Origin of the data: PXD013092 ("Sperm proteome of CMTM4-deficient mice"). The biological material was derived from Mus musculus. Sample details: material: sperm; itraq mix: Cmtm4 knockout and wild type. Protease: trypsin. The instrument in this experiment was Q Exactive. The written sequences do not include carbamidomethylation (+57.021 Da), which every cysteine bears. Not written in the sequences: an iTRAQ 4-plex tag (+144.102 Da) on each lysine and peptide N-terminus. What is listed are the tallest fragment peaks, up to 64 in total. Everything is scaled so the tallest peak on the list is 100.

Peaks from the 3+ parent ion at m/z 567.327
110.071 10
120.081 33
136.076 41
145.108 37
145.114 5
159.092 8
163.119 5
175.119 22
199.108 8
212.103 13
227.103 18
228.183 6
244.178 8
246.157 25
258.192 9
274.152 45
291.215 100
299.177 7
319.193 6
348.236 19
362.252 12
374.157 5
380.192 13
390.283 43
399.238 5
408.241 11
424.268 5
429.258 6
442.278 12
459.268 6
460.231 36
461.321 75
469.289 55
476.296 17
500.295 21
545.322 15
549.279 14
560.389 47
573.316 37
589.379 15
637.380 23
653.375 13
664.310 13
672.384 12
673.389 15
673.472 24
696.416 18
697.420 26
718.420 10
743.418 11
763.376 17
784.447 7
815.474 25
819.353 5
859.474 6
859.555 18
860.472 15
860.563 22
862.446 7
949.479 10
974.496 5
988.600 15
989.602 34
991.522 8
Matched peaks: [(120.081, "F immonium"), (145.108, "intact tag"), (258.192, "b1+"), (291.215, "y1+"), (362.252, "y2+"), (380.192, "internal PNPA"), (399.238, "y6-H2O++"), (408.241, "y6++"), (459.268, "y3-NH3+"), (469.289, "b3+"), (476.296, "y3+"), (589.379, "y4+"), (637.380, "b5+"), (718.420, "y5+"), (784.447, "b6+"), (815.474, "y6+")]
Proposed sequence: LPNPAFTPEINAK
ID confidence: 0.99
Mods: only the fixed ones
Elemental formula: C73[13C]6H126N18[15N]2O21
Theoretical neutral mass: 1698.9548 Da
Matched intensity: 31%
Backbone bonds with an ion: 10 of 12
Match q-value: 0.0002
Protein's organism: Mus musculus
Stretches of unproven order: P2-N3, P4-A5